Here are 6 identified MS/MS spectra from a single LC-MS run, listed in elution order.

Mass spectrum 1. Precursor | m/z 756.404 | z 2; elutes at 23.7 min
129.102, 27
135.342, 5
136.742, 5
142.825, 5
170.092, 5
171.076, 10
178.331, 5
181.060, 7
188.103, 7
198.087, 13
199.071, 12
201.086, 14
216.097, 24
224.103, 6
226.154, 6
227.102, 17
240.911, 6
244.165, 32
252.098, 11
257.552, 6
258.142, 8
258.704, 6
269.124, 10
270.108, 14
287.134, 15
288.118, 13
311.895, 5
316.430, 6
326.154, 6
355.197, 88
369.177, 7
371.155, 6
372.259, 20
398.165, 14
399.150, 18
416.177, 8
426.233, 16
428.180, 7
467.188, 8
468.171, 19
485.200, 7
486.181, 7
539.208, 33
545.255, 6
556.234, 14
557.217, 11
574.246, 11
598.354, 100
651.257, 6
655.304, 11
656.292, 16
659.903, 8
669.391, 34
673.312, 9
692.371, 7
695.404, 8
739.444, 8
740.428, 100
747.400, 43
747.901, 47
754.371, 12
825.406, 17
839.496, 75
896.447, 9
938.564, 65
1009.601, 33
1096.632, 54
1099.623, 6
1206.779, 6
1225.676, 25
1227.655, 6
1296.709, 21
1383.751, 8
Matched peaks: 244.165 = y2, 372.259 = y3, 598.354 = y5, 669.391 = y6, 740.428 = y7, 839.496 = y8, 938.564 = y9, 1009.601 = y10, 1096.632 = y11, 1225.676 = y12, 1296.709 = y13, 1383.751 = y14, 692.371 = y14++, 216.097 = b2, 287.134 = b3, 416.177 = b4, 574.246 = b6, 673.312 = b7, 129.102 = y1-H2O, 226.154 = y2-H2O, 198.087 = b2-H2O, 199.071 = b2-NH3, 269.124 = b3-H2O, 270.108 = b3-NH3, 398.165 = b4-H2O, 399.150 = b4-NH3, 485.200 = b5-H2O, 486.181 = b5-NH3, 556.234 = b6-H2O, 557.217 = b6-NH3, 655.304 = b7-H2O, 656.292 = b7-NH3, 754.371 = b8-H2O, 825.406 = b9-H2O, 896.447 = b10-H2O, 188.103 = a2, 747.400 = parent-H2O++, 201.086 = int AE, 227.102 = int PE, 258.142 = int EK, 288.118 = int SAE, 355.197 = int PEK, 369.177 = int AAPE, 426.233 = int APEK, 747.901 = parent-H2O++ M+1
Plausible peptides:
* QSAESAVVAAPEKPK (confidence 0.99)
Explained intensity: 83%
Backbone bonds with an ion: 12 of 14
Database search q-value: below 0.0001
From protein: PSP1 domain protein (Fjoh_0891, A5FLK0)
Precursor neutral mass: 1510.793 Da

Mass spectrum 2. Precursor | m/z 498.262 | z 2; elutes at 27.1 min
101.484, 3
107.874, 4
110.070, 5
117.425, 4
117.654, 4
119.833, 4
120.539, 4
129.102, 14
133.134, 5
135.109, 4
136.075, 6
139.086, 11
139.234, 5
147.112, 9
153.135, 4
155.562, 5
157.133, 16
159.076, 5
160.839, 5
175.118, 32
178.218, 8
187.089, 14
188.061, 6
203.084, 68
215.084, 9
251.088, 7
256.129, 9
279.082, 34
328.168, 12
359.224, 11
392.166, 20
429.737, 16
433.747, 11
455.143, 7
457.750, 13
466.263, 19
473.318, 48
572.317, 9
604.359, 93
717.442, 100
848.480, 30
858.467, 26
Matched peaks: 175.118 = y1, 473.318 = y4, 604.359 = y5, 717.442 = y6, 359.224 = y6++, 848.480 = y7, 279.082 = b2, 392.166 = b3, 215.084 = b2-CH4SO, 328.168 = b3-CH4SO, 251.088 = a2, 466.263 = parent-CH4SO++
Plausible peptides:
* M[+15.9949]MLMGLKR (confidence 0.95)
Explained intensity: 58%
Backbone bonds with an ion: 5 of 7
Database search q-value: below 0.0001
From protein: Acyl-CoA dehydrogenase domain protein (Fjoh_4756, A5FAM0)
Precursor neutral mass: 994.509 Da

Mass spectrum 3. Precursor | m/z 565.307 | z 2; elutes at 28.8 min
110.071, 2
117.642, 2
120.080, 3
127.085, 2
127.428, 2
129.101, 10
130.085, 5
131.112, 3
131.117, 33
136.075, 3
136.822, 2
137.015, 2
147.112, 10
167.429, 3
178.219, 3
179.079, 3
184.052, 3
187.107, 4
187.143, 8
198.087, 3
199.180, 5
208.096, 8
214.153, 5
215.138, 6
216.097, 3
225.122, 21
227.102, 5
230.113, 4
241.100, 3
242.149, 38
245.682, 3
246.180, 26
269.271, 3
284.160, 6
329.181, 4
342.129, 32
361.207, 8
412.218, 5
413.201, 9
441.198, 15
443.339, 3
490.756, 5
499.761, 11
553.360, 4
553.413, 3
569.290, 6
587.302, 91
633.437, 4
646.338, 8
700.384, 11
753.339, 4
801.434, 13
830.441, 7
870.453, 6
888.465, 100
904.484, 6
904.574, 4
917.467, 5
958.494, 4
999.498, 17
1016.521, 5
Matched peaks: 147.112 = y1, 246.180 = y2, 361.207 = y3, 587.302 = y5, 700.384 = y6, 801.434 = y7, 888.465 = y8, 1016.521 = y9, 242.149 = b2, 329.181 = b3, 129.101 = y1-H2O, 130.085 = y1-NH3, 569.290 = y5-H2O, 870.453 = y8-H2O, 999.498 = y9-NH3, 499.761 = y9-H2O++, 225.122 = b2-NH3, 412.218 = b4-H2O, 413.201 = b4-NH3, 214.153 = a2, 187.143 = int TL-CO, 198.087 = int QS-H2O, 215.138 = int TL, 216.097 = int QS, 227.102 = int PE, 342.129 = int PED, 441.198 = int PEDV
Plausible peptides:
* IQSTLPEDVK (confidence 0.99)
Explained intensity: 75%
Backbone bonds with an ion: 8 of 9
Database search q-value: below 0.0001
From protein: Acriflavin resistance protein (Fjoh_4285, A5FBY4)
Precursor neutral mass: 1128.599 Da

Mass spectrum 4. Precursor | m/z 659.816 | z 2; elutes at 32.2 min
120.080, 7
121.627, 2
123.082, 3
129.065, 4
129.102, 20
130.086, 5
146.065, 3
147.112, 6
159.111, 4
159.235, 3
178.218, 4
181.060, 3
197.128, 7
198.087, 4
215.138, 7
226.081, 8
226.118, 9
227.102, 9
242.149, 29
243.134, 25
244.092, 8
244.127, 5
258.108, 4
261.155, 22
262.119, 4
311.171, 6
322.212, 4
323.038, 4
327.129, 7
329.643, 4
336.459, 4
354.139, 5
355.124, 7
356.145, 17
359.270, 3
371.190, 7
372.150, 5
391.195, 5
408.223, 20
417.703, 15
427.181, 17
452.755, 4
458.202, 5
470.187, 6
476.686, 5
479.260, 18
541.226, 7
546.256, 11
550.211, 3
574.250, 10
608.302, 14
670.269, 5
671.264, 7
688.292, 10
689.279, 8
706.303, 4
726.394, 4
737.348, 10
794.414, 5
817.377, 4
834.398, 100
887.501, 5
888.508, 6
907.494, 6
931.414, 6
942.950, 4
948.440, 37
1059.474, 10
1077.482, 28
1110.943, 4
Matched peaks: 147.112 = y1, 261.155 = y2, 408.223 = y3, 479.260 = y4, 608.302 = y5, 737.348 = y6, 834.398 = y7, 417.703 = y7++, 948.440 = y8, 1077.482 = y9, 129.065 = b2, 242.149 = b3, 371.190 = b4, 129.102 = y1-H2O, 130.086 = y1-NH3, 244.127 = y2-NH3, 391.195 = y3-NH3, 817.377 = y7-NH3, 931.414 = y8-NH3, 1059.474 = y9-H2O, 215.138 = int IE-CO, 226.081 = int EN-H2O, 227.102 = int PE, 243.134 = int IE, 244.092 = int EN, 262.119 = int FN, 356.145 = int PEE, 427.181 = int PEEA, 470.187 = int ENPE, 574.250 = int PEEAF, 688.292 = int PEEAFN, 120.080 = immonium F
Plausible peptides:
* GAIENPEEAFNK (confidence 0.99)
Explained intensity: 72%
Backbone bonds with an ion: 10 of 11
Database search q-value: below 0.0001
From protein: Lipoprotein-releasing system permease protein (Fjoh_1070, A5FL11)
Precursor neutral mass: 1317.617 Da

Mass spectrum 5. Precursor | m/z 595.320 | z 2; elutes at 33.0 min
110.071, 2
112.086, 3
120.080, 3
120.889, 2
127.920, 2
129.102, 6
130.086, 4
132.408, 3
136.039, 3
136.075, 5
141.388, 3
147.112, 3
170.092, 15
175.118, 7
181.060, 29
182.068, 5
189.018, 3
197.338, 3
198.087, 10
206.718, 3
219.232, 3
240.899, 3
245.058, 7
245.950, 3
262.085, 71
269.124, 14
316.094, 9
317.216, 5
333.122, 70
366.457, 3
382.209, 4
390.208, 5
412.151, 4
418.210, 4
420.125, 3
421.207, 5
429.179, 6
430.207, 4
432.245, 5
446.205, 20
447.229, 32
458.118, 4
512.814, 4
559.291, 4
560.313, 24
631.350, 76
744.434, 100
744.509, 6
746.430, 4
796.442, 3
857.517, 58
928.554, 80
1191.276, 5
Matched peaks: 175.118 = y1, 390.208 = y3, 447.229 = y4, 560.313 = y5, 631.350 = y6, 744.434 = y7, 857.517 = y8, 928.554 = y9, 262.085 = b2, 333.122 = b3, 446.205 = b4, 559.291 = b5, 430.207 = y4-NH3, 198.087 = b2-CH4SO, 245.058 = b2-NH3, 269.124 = b3-CH4SO, 316.094 = b3-NH3, 382.209 = b4-CH4SO, 429.179 = b4-NH3, 418.210 = a4, 112.086 = immonium R-NH3
Plausible peptides:
* NM[+15.9949]ALIALGQSR (confidence 0.99)
Explained intensity: 80%
Backbone bonds with an ion: 8 of 10
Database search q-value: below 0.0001
From protein: Fe-S oxidoreductase-like protein (Fjoh_4583, A5FB45)
Precursor neutral mass: 1188.625 Da

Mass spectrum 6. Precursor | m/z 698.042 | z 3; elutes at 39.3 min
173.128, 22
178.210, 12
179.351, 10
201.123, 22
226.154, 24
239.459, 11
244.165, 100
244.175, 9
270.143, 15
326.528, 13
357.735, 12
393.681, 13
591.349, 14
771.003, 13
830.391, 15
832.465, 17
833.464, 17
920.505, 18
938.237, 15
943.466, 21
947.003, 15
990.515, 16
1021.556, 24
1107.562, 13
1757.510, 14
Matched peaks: 244.165 = y2, 591.349 = y5, 833.464 = y7, 920.505 = y8, 1021.556 = y9, 201.123 = b2, 830.391 = b8, 943.466 = b9, 226.154 = y2-H2O, 173.128 = a2
Plausible peptides:
* LSDDEKAALKTSLEAYIPK (confidence 0.90)
Explained intensity: 58%
Backbone bonds with an ion: 8 of 18
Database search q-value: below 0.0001
From protein: Heat shock protein Hsp90 (Fjoh_0260, A5FND0)
Precursor neutral mass: 2091.104 Da

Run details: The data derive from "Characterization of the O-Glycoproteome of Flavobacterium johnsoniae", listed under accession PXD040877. Taxon: Flavobacterium johnsoniae UW101. Protease: trypsin. Recorded on Orbitrap Fusion Lumos.